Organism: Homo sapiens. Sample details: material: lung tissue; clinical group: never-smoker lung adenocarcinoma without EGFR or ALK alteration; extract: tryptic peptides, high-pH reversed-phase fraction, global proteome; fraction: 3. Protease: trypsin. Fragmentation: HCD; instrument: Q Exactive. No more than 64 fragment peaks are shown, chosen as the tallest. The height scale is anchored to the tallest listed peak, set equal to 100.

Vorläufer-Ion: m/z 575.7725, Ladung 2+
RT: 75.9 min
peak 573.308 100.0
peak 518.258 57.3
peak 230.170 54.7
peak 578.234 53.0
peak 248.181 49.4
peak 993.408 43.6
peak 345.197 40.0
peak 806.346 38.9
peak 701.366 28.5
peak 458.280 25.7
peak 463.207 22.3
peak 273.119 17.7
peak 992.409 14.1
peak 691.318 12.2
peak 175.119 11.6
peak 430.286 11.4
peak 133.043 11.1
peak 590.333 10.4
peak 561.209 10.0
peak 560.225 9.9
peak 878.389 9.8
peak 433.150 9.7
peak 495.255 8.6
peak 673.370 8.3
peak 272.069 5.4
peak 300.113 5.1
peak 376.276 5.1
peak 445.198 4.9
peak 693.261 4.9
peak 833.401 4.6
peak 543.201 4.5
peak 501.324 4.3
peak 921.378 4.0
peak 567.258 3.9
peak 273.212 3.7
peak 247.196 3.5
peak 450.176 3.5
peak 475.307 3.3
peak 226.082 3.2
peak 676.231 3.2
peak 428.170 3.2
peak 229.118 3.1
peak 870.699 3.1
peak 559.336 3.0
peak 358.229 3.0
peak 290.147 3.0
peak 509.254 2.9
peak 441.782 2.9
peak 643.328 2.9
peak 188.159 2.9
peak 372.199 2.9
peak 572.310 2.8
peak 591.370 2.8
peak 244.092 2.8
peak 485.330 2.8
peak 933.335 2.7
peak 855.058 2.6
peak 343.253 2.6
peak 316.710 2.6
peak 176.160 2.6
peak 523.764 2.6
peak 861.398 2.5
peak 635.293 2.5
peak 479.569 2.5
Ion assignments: 133.043 imm(C(cam)) | 229.118 internal-LD | 230.170 intact tag | 244.092 internal-DQ | 273.119 y2-NH3 | 290.147 y2 | 345.197 b1 | 430.286 a2 | 433.150 y3-NH3 | 445.198 internal-QC[Carbamidomethyl]R | 450.176 y3 | 458.280 b2 | 509.254 b6++ | 560.225 y4-H2O | 561.209 y4-NH3 | 567.258 precursor-NH3++ | 573.308 b3 | 578.234 y4 | 673.370 a4 | 676.231 y5-NH3 | 693.261 y5 | 701.366 b4 | 806.346 y6 | 833.401 a5 | 861.398 b5
First choice: [TMT6plex]-DLDQC[Carbamidomethyl]RD
Confidence: secure
Other contenders: none close
Modified residues: a TMT 6/10/11-plex tag on the N-terminus and carbamidomethylation on C5
Theoretical neutral mass: 1149.5287 Da
Share of listed intensity explained: 58%
Bonds covered: 6 of 6
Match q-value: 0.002
From protein: Protein S100-A10 (S100A10, P60903)
Position in protein: 58-64
Taxon: Homo sapiens
Termini: one end was not made by the enzyme
Order not fixed by the main ion series: none